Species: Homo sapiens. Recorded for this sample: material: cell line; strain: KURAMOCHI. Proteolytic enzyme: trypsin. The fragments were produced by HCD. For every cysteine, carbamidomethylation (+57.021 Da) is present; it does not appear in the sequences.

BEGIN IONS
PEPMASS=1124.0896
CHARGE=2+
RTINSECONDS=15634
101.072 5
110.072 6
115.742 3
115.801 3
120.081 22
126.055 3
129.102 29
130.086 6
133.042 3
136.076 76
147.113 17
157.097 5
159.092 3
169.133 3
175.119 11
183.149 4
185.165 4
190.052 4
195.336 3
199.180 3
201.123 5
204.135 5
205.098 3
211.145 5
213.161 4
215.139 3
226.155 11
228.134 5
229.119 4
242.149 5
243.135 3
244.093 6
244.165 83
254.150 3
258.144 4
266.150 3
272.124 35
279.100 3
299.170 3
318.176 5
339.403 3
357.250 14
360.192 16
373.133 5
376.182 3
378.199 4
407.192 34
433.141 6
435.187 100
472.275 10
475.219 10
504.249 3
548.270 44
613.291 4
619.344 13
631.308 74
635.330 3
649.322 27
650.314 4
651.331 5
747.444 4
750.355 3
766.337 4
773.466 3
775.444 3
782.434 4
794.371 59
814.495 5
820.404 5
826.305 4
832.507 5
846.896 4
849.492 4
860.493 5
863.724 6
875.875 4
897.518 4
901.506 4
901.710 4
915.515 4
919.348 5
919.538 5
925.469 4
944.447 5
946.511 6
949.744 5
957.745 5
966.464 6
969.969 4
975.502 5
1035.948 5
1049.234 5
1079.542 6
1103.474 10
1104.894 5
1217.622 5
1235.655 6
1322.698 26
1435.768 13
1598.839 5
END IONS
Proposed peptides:
#1 (+43.01)-LDYITYLSIFDQLFDIPK, 99%
Modifications: carbamylation on the N-terminus | Precursor error: +6.0 ppm | Bond coverage: 15 of 17 | Organism: Homo sapiens | Precursor neutral mass: 2246.165 Da
What each peak is: imm. Q (101.072), imm. F (120.081), a1+ (129.102), y1-NH3+ (130.086), imm. Y (136.076), y1+ (147.113), b1+ (157.097), int IP-CO (183.149), int LS (201.123), int IP (211.145), int IT (215.139), y2-H2O+ (226.155), int DI (229.119), int QL (242.149), int DQ (244.093), y2+ (244.165), b2+ (272.124), int DY (279.100), y3+ (357.250), int YIT-H2O (360.192), int YIT (378.199), a3+ (407.192), b3+ (435.187), y4+ (472.275), b4+ (548.270), y5+ (619.344), b5-H2O+ (631.308), b5+ (649.322), b6-H2O+ (794.371), y7+ (860.493), b7+ (925.469), y8+ (975.502), y10+ (1235.655), y11+ (1322.698), y12+ (1435.768), y13+ (1598.839)